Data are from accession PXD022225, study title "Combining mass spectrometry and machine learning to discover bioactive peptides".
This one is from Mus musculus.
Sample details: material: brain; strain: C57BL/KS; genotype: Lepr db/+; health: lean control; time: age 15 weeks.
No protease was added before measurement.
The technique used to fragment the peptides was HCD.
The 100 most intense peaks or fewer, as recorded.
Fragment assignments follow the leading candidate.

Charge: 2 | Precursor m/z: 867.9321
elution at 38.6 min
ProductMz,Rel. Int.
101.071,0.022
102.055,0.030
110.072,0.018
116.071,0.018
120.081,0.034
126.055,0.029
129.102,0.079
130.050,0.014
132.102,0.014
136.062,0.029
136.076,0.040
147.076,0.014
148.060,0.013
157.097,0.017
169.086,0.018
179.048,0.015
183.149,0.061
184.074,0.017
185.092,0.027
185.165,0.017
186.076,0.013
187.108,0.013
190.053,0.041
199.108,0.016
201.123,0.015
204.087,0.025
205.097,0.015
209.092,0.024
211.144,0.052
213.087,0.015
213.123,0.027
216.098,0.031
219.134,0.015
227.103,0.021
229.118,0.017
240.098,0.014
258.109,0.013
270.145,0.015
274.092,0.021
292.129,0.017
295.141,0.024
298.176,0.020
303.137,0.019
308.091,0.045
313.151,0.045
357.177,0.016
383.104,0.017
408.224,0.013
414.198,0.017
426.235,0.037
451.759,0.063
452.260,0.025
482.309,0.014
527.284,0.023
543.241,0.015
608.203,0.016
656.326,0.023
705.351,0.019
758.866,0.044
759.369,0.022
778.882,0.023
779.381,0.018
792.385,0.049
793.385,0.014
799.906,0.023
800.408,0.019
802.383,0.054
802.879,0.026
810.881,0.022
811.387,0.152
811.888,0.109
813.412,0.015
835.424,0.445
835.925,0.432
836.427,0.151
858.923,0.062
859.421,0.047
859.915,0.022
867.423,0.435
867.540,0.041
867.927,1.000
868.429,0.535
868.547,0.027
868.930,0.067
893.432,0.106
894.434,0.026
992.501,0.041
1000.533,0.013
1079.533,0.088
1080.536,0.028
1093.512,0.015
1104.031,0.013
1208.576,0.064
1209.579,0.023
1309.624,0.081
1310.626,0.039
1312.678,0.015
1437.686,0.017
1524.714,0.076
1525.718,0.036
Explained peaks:
101.07  Imm-Q
102.06  Imm-E
132.10  y1
183.15  a2
201.12  y2-H2O
211.14  b2
219.13  y2
295.14  int. PSQ-H2O
298.18  b3
313.15  int. PSQ
408.22  b4-H2O
414.20  int. PSQT
426.24  b4
527.28  b5
543.24  int. PSQTE
656.33  b6
705.35  y6
758.87  b14++
759.37  b14++ 13C
792.39  y7
793.39  y7 13C
802.38  b15++
802.88  b15++ 13C
811.39  y15++
811.89  y15++ 13C
858.92  p-H2O++
859.42  p-H2O++ 13C
867.93  p++
868.43  p++ 13C
868.93  p++ 13C2
893.43  y8
894.43  y8 13C
992.50  y9
1079.53  y10
1080.54  y10 13C
1208.58  y11
1209.58  y11 13C
1309.62  y12
1310.63  y12 13C
1437.69  y13
1524.71  y14
1525.72  y14 13C
Sequence: LPSQTESVTSNRTDSL
Posterior probability: 99%
Calculated monoisotopic mass: 1733.8432 Da | Precursor mass error: +3.7 ppm | Explained intensity: 55% | Backbone bonds with an ion: 12 of 15 | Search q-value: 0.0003 | Protein: AP2-associated protein kinase 1 (Aak1, Q3UHJ0) | Protein's organism: Mus musculus